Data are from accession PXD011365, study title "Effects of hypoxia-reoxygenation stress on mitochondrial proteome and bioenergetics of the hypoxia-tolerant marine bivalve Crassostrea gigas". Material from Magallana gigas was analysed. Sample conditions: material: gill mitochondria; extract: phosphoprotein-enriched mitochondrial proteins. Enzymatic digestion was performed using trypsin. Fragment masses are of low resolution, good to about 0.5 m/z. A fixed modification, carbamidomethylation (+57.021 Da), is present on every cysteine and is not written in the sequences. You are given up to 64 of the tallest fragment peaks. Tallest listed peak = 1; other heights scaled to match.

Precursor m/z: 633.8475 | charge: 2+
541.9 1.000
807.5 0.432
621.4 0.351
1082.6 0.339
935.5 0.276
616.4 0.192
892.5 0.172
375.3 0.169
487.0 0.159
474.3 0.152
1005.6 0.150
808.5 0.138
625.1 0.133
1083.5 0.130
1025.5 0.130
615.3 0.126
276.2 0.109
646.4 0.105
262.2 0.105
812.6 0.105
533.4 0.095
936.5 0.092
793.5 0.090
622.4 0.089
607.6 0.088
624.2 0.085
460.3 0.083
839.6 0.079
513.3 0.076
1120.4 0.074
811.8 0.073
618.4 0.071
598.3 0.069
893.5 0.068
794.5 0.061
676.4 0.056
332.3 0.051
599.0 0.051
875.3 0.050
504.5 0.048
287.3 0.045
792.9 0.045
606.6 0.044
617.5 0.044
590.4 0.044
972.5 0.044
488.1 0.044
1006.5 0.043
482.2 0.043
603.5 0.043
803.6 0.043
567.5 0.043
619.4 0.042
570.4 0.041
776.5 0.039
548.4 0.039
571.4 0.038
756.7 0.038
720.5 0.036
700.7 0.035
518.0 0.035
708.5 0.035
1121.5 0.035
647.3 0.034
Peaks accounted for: 262.2 (y_2), 375.3 (y_3), 474.3 (y_4), 621.4 (y_5), 807.5 (y_6), 935.5 (y_7), 1082.6 (y_8), 541.9 (y_8++), 332.3 (b_3), 460.3 (b_4), 646.4 (b_5), 793.5 (b_6), 892.5 (b_7), 1005.6 (b_8), 603.5 (y_5-H2O), 776.5 (b_6-NH3), 625.1 (p-H2O++), 622.4 (y_5 13C), 647.3 (b_5 13C), 808.5 (y_6 13C), 893.5 (b_7 13C), 936.5 (y_7 13C), 1006.5 (b_8 13C), 1083.5 (y_8 13C)
Peptide call: ALFQWFVLDK
Assignment confidence: 99%
Mods: none | Precursor error: -0.3 ppm | Intensity explained: 62% | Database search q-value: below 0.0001 | Order not fixed by the main ion series: A1-L2, D9-K10